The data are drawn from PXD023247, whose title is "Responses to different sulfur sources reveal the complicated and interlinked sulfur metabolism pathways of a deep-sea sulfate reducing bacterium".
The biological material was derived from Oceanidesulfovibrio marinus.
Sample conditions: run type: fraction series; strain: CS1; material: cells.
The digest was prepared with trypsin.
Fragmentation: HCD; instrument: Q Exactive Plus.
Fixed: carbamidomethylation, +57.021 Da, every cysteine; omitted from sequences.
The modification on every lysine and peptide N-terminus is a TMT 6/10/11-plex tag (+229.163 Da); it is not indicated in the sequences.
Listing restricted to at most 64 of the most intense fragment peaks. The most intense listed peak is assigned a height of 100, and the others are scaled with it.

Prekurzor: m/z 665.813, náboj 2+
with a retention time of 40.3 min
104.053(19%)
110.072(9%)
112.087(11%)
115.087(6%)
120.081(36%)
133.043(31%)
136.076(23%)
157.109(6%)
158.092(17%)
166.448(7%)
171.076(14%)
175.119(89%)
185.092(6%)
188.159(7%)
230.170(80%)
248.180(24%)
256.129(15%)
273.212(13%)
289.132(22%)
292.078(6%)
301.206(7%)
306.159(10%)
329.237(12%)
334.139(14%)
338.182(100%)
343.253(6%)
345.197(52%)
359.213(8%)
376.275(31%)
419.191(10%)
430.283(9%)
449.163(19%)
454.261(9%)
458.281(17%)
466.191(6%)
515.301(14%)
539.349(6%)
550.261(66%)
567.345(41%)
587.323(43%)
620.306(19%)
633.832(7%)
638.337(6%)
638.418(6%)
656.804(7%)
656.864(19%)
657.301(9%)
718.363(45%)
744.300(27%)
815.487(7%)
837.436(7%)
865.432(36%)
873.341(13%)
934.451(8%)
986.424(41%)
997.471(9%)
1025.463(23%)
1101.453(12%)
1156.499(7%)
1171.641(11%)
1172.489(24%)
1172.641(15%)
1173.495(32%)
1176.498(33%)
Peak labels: 175.12 [y(1)], 306.16 [y(2)], 466.19 [y(3)], 744.30 [y(5)], 873.34 [y(6)], 986.42 [y(7)], 345.20 [b(1)], 458.28 [b(2)], 587.32 [b(3)], 718.36 [b(4)], 865.43 [b(5)], 1025.46 [b(6)], 1156.50 [b(7)], 157.11 [y(1)-18], 158.09 [y(1)-17], 289.13 [y(2)-17], 449.16 [y(3)-17], 430.28 [a(2)], 837.44 [a(5)], 997.47 [a(6)], 656.80 [p-18^2+], 657.30 [p-17^2+], 292.08 [int. CM], 104.05 [immonium M], 112.09 [immonium R-17], 120.08 [immonium F], 133.04 [immonium C(cam)], 230.17 [whole tag]
Putative IDs:
- DIEMFCMR, 99%
Modified residues: only the fixed ones
Molecular formula: C53[13C]4H92N13[15N]O16S3
Calculated monoisotopic mass: 1329.6082 Da
Intensity explained: 52%
Cleavages seen: 7 of 7
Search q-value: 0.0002
Residues whose order the peaks leave open: none